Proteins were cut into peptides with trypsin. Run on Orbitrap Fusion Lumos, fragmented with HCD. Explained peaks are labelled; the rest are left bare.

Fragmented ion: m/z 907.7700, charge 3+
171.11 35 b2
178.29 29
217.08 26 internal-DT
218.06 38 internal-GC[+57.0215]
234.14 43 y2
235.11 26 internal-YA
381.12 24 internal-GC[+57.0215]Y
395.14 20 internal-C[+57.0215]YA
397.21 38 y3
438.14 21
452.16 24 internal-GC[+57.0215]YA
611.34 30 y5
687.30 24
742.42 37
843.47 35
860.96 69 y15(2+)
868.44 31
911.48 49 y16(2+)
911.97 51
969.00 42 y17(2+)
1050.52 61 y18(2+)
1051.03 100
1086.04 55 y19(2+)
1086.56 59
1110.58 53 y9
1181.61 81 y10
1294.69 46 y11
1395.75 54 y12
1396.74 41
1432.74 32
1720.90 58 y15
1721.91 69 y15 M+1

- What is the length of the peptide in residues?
  Residues: 24.

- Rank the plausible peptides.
  GIGC[+57.0215]YAYDTPDLTLAEQNKTLYSK
Estimated probability: 99%

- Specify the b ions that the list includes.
  b2.

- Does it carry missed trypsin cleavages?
  1 in total, after K19.

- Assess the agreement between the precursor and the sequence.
  The m/z calculates to 907.7741, so the error is -4.5 ppm.

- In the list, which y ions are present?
  y2, y3, y5, y9, y10, y11, y12, y15, y16, y17, y18 and y19.